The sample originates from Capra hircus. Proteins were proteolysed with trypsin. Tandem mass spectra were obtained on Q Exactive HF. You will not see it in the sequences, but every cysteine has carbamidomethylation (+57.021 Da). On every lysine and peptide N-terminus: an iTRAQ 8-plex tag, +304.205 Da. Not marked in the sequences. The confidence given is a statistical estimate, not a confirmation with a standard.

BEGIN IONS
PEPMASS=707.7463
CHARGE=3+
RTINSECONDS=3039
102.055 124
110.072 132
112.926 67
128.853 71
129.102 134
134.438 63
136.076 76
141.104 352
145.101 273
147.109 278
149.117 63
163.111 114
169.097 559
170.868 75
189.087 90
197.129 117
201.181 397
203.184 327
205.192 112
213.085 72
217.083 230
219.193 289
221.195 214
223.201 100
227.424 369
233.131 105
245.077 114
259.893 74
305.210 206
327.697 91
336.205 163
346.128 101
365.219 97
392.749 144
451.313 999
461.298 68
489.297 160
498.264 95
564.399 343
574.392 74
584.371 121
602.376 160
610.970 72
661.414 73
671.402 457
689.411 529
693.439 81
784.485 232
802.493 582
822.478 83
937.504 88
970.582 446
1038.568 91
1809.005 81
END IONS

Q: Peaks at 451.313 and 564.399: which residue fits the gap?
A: With a residue mass of 113.084, leucine or isoleucine (L/I) matches the gap of 113.086.

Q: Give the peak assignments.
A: 451.313 -> y1 +K, 564.399 -> y2 +I, 693.439 -> y3 +E, 822.478 -> y4 +E, 937.504 -> y5 +D, 1038.568 -> y6 +T, 489.297 -> b2 +PS, 602.376 -> b3 +L, 689.411 -> b4 +S, 802.493 -> b5 +L, 970.582 -> b7 +PA, 584.371 -> b3-H2O, 671.402 -> b4-H2O, 784.485 -> b5-H2O, 461.298 -> a2, 574.392 -> a3, 661.414 -> a4, 169.097 -> int. PA, 189.087 -> int. TD-CO, 217.083 -> int. TD, 245.077 -> int. DE, 102.055 -> imm E, 305.210 -> intact tag

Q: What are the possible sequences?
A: {"PSLSLPAITDEEIK": 0.99}

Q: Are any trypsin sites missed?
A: Missed cleavages: none.

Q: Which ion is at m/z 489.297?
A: The peak at m/z 489.297 belongs to b2, i.e. the first 2 residues (PS), charge 1+.